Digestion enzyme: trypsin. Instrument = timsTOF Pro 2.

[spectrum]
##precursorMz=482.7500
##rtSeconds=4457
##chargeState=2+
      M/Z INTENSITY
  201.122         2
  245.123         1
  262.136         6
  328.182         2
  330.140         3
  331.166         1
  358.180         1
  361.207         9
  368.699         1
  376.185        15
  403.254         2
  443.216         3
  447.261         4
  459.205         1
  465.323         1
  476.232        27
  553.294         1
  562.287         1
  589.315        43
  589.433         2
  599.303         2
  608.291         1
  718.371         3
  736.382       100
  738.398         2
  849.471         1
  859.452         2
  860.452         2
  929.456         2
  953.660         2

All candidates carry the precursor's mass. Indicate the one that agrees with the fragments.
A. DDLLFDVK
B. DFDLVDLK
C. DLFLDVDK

C; DLFLDVDK. For the b and y ions, the match counts are 2 for A, 1 for B and 8 for C.

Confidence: 0.99
Peak labels: y2+ 262.136, y3+ 361.207, y4+ 476.232, y5+ 589.315, y6+ 736.382, y6++ 368.699, y7+ 849.471, b3+ 376.185, y4-NH3+ 459.205, y6-H2O+ 718.371, b3-H2O+ 358.180, a2+ 201.122, LDV internal 328.182